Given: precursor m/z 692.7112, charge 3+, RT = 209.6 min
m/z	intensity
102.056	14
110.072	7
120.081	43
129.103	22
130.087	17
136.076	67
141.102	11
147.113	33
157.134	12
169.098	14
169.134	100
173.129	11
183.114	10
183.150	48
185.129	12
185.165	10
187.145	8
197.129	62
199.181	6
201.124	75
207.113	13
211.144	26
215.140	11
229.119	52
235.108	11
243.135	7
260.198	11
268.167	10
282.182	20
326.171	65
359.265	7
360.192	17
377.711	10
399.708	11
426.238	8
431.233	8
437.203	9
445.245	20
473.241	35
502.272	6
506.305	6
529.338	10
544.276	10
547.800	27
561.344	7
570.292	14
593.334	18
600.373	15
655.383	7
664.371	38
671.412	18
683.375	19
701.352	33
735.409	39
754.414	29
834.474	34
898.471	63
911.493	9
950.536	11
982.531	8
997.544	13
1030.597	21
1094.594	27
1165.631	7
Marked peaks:
| m/z | ion |
|---|---|
| 169.13 | internal-PV-CO |
| 201.12 | a2 |
| 136.08 | immonium Y |
| 326.17 | b3 |
| 898.47 | y8 |
| 197.13 | internal-PV |
| 229.12 | b2 |
| 183.15 | internal-PI-CO |
| 120.08 | immonium F |
| 735.41 | y7 |
| 664.37 | y6 |
| 473.24 | internal-PIDF |
| 834.47 | y8-CH4SO |
| 147.11 | y1 |
| 701.35 | b6 |
| 547.80 | y10++ |
| 1094.59 | y10 |
| 211.14 | internal-PI |
| 129.10 | y1-H2O |
| 1030.60 | y10-CH4SO |
| 282.18 | internal-PIA |
| 683.38 | internal-PIDFPI |
| 671.41 | y7-CH4SO |
| 593.33 | y5 |
| 360.19 | internal-PVY |
| 130.09 | y1-NH3 |
| 600.37 | y6-CH4SO |
| 102.06 | immonium E |
| 570.29 | internal-PIDFP |
| 169.10 | internal-AP |
| 997.54 | y9 |
| 207.11 | internal-YA-CO |
| 185.13 | internal-IA |
| 157.13 | internal-IA-CO |
| 141.10 | internal-AP-CO |
| 260.20 | y2 |
| 235.11 | internal-YA |
| 268.17 | internal-APV |
| 529.34 | y5-CH4SO |
| 911.49 | b8 |
| 982.53 | b9 |
| 431.23 | internal-APVY |
| 1165.63 | y11 |
| 359.27 | y3 |
| 506.31 | y4 |
Likeliest peptide: VEPIDFPIAPVYAASM[Oxidation]VLK [very strong, 99%]
PTMs: oxidation on M16 | Theoretical neutral mass: 2075.1013 Da | Mass error: +5.0 ppm | Share of listed intensity explained: 86% | Source protein: Acetyl-CoA acetyltransferase, mitochondrial (ACAT1, P24752) | Position in protein: 320-338 | Taxon: Homo sapiens | Measured neutral mass: 2075.112 Da | Stretches of unproven order: V1-E2, I4-F6, P7-I8

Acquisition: The sample is from Homo sapiens. Recorded for this sample: method: Q Exactive, LC-MS/MS. How were the ions fragmented? By HCD.